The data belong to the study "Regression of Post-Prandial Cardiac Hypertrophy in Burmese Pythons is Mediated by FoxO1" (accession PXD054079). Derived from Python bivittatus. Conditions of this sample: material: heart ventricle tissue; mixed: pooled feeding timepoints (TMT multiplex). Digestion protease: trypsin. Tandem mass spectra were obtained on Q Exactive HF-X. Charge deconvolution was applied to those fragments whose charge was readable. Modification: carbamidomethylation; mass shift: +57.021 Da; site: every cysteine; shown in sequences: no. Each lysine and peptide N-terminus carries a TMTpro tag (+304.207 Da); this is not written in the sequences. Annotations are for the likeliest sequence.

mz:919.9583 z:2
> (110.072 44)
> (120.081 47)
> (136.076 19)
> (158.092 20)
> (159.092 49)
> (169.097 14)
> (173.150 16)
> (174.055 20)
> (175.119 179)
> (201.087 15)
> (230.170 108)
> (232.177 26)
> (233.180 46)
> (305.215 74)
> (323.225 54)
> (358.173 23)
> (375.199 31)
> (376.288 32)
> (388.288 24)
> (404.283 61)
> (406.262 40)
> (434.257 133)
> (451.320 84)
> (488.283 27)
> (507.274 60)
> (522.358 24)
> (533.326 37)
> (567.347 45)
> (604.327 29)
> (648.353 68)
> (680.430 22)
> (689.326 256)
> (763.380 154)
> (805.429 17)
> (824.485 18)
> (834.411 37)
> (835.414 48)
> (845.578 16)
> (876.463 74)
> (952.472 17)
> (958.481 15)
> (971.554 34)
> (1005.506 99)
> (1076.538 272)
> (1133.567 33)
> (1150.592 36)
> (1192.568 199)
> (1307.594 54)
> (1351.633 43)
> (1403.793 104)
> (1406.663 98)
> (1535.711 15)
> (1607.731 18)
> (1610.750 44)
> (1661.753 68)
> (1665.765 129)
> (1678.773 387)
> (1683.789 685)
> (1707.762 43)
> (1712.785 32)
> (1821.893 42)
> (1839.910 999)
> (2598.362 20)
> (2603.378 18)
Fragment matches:
y1 +R	175.119
y3 +AE	375.199
y4 +I	488.283
y6 +QW(diox)	834.411
y8 +LE	1076.538
b1 +E	434.257
b2 +V	533.326
b3 +D	648.353
b4 +D	763.380
b5 +L	876.463
b6 +E	1005.506
b7 +Q	1133.567
b8 +W(diox)	1351.633
y1-NH3	158.092
y3-NH3	358.173
y5-NH3	689.326
a1	406.262
imm(W)	159.092
tag ion	305.215
Peptide candidates:
- EVDDLEQW(diox)IAER (90%)
Calculated mass: 1837.9019 Da | Precursor mass error: +0.1 ppm | Intensity explained: 29% | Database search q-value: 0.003 | Measured neutral mass: 1837.902 Da